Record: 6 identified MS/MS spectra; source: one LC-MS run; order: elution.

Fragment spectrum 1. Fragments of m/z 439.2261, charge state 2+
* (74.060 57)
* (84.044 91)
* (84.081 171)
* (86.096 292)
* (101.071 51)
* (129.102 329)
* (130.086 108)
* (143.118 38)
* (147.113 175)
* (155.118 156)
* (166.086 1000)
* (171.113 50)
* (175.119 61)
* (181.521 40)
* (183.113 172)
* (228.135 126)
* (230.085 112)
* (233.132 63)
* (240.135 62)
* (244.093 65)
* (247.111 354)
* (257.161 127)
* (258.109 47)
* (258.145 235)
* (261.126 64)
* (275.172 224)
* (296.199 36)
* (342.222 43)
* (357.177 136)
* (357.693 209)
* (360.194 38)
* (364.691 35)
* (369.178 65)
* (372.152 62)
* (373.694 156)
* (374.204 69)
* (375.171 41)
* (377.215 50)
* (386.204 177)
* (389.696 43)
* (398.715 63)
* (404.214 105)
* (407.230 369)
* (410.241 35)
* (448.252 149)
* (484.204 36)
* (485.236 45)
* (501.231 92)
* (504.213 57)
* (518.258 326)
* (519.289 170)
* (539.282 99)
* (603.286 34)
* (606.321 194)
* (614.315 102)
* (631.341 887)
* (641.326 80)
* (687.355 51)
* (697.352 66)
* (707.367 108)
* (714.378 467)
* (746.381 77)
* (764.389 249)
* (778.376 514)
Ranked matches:
* VM(+15.99)LNEQK [secure]
Calculated monoisotopic mass: 876.4375 Da | Precursor mass error: +0.2 ppm | Backbone bonds with an ion: 6 of 6 | Protein's organism: Toxoplasma gondii | Measured neutral mass: 876.438 Da
Labelled peaks: {"84.04": "immonium E-H2O", "84.08": "immonium K-NH3", "86.10": "immonium L/I", "101.07": "immonium Q", "129.10": "y1-H2O", "130.09": "y1-NH3", "147.11": "y1", "183.11": "b2-CH4SO", "247.11": "b2", "257.16": "y2-H2O", "258.15": "y2-NH3", "275.17": "y2", "296.20": "b3-CH4SO", "357.18": "int(LNE)", "357.69": "y6-CH4SO(2+)", "360.19": "b3", "372.15": "int(NEQ)", "375.17": "int(M(+15.99)LN)", "386.20": "y3-H2O", "389.70": "y6(2+)", "404.21": "y3", "407.23": "parent-CH4SO(2+)", "410.24": "b4-CH4SO", "485.24": "int(LNEQ)", "501.23": "y4-NH3", "504.21": "int(M(+15.99)LNE)", "518.26": "y4", "539.28": "b5-CH4SO", "603.29": "b5", "614.32": "y5-NH3", "631.34": "y5", "714.38": "y6-CH4SO", "778.38": "y6"}

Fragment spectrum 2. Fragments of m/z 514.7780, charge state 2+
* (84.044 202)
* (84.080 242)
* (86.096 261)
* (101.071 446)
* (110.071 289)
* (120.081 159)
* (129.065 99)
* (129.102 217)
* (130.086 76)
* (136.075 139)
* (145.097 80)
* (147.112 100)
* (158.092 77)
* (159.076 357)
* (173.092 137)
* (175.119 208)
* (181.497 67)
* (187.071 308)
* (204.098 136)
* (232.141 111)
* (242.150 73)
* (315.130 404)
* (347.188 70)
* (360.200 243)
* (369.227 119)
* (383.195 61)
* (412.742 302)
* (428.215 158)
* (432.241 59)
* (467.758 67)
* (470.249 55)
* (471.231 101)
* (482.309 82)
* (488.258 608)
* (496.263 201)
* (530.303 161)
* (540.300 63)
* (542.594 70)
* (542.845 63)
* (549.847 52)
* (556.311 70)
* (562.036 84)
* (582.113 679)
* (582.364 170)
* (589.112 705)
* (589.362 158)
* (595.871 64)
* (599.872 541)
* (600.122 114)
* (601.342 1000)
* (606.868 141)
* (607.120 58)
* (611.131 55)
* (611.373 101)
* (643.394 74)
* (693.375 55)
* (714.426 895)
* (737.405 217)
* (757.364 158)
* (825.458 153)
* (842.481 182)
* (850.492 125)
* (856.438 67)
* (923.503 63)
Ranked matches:
* DAQLLQQGR [secure]
Calculated monoisotopic mass: 1027.5411 Da | Precursor mass error: +0.4 ppm | Backbone bonds with an ion: 7 of 8 | Protein's organism: Toxoplasma gondii | Measured neutral mass: 1027.541 Da
Labelled peaks: {"84.04": "immonium Q-NH3", "86.10": "immonium L/I", "101.07": "immonium Q", "158.09": "y1-NH3", "159.08": "a2", "175.12": "y1", "187.07": "b2", "232.14": "y2", "242.15": "int(QL)", "315.13": "b3", "360.20": "y3", "428.22": "b4", "470.25": "y4-H2O", "471.23": "y4-NH3", "488.26": "y4", "601.34": "y5", "714.43": "y6", "825.46": "y7-NH3", "842.48": "y7"}

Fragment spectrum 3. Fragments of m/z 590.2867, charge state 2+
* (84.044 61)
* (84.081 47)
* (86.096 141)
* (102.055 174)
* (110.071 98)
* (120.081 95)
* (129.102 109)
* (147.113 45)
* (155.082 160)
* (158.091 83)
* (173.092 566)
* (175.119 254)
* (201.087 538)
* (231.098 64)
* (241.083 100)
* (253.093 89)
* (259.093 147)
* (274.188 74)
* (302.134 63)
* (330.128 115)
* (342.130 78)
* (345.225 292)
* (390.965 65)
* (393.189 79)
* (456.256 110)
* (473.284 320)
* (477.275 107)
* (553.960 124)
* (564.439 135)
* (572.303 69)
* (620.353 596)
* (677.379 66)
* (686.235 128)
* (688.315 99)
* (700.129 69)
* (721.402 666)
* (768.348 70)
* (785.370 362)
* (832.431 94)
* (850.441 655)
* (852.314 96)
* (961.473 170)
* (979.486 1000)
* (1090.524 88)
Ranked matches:
* AEEETFQAVR [secure]
Calculated monoisotopic mass: 1178.5568 Da | Precursor mass error: +1.8 ppm | Backbone bonds with an ion: 8 of 9 | Protein's organism: Toxoplasma gondii | Measured neutral mass: 1178.559 Da
Labelled peaks: {"84.04": "immonium E-H2O", "102.06": "immonium E", "120.08": "immonium F", "158.09": "y1-NH3", "173.09": "a2", "175.12": "y1", "201.09": "b2", "231.10": "int(ET)", "241.08": "int(EE-H2O)", "259.09": "int(EE)", "274.19": "y2", "302.13": "a3", "330.13": "b3", "345.23": "y3", "456.26": "y4-NH3", "473.28": "y4", "620.35": "y5", "721.40": "y6", "832.43": "y7-H2O", "850.44": "y7", "961.47": "y8-H2O", "979.49": "y8", "1090.52": "y9-H2O"}

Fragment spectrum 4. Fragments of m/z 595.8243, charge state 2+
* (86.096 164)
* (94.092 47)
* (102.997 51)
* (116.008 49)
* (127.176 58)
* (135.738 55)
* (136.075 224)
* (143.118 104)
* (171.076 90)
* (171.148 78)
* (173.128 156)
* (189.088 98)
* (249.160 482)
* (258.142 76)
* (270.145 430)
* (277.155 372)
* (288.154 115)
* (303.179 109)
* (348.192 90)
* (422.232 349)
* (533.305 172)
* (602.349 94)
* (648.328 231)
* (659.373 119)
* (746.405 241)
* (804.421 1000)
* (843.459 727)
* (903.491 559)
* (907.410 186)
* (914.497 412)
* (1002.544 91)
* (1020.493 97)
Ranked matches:
* STVVGVDATSVR [probable]
Calculated monoisotopic mass: 1189.6303 Da | Precursor mass error: +3.2 ppm | Backbone bonds with an ion: 5 of 11 | Protein's organism: Toxoplasma gondii | Measured neutral mass: 1189.634 Da
Labelled peaks: {"171.08": "b2-H2O", "189.09": "b2", "270.15": "b3-H2O", "288.15": "b3", "533.31": "y5", "648.33": "y6", "804.42": "y8", "903.49": "y9", "1002.54": "y10"}

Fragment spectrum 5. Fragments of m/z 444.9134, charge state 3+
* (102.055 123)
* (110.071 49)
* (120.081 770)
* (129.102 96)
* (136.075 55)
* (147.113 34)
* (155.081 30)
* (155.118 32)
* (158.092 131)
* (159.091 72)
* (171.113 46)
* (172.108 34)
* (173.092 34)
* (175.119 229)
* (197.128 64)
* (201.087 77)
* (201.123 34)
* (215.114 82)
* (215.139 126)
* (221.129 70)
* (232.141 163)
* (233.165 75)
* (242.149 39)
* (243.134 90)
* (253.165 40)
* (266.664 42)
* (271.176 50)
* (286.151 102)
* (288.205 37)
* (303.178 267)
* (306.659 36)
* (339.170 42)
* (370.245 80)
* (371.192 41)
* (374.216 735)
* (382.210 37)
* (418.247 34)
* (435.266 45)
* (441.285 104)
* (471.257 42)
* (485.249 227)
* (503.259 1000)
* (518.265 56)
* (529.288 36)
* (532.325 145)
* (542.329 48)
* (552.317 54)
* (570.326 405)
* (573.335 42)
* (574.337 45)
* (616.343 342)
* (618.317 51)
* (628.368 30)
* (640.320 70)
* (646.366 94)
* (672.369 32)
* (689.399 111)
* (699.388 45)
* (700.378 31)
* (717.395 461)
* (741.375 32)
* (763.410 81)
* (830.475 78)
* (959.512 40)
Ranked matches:
* KAAVAEFLEAAGR [secure]
Calculated monoisotopic mass: 1331.7197 Da | Precursor mass error: -1.0 ppm | Backbone bonds with an ion: 10 of 12 | Protein's organism: Toxoplasma gondii | Measured neutral mass: 1331.718 Da
Labelled peaks: {"102.06": "immonium E", "120.08": "immonium F", "158.09": "y1-NH3", "171.11": "int(AV)", "173.09": "int(AE-CO)", "175.12": "y1", "201.09": "int(AE)", "215.11": "y2-NH3", "215.14": "int(LE-CO)", "232.14": "y2", "242.15": "int(AAV)", "243.13": "int(LE)", "253.17": "b3-H2O", "271.18": "b3", "286.15": "y3-NH3", "303.18": "y3", "370.25": "b4", "371.19": "int(AVAE)", "374.22": "y4", "382.21": "y7(2+)", "441.29": "b5", "471.26": "b9-H2O(2+)", "485.25": "y5-H2O", "503.26": "y5", "542.33": "a6", "552.32": "b6-H2O", "570.33": "b6", "616.34": "y6", "689.40": "a7", "699.39": "b7-H2O", "717.40": "b7", "763.41": "y7", "830.48": "b8"}

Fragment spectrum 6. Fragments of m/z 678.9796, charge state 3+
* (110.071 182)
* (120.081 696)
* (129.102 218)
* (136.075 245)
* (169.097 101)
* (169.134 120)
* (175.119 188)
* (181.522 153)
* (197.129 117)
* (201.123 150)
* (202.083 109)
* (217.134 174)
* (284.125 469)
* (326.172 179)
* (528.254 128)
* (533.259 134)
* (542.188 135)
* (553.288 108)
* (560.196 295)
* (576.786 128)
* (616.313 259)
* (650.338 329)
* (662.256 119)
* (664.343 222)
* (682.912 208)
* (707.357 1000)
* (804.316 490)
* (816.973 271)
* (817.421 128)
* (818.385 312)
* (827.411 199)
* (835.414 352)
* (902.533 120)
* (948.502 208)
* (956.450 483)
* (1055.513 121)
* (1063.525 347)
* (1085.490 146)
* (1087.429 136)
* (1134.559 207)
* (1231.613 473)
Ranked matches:
* NSENDPFPADLQGPC(+57.02)FVK [secure]
Calculated monoisotopic mass: 2033.9153 Da | Precursor mass error: +0.8 ppm | Backbone bonds with an ion: 11 of 17 | Protein's organism: Toxoplasma gondii | Measured neutral mass: 2033.917 Da
Labelled peaks: {"120.08": "immonium F", "129.10": "y1-H2O", "169.10": "int(PA)", "197.13": "y3(2+)", "202.08": "b2", "284.13": "int(PAD)", "542.19": "b5-H2O", "553.29": "y4", "560.20": "b5", "616.31": "y11(2+)", "650.34": "y5", "707.36": "y6", "804.32": "b7", "818.39": "y7-NH3", "835.41": "y7", "948.50": "y8", "1063.53": "y9", "1087.43": "b10", "1134.56": "y10", "1231.61": "y11"}

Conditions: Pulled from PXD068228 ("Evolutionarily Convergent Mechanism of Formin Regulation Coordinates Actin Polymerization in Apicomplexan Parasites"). The sample is from Toxoplasma gondii ME49. Digested with trypsin. Mass spectrometer: Orbitrap Eclipse.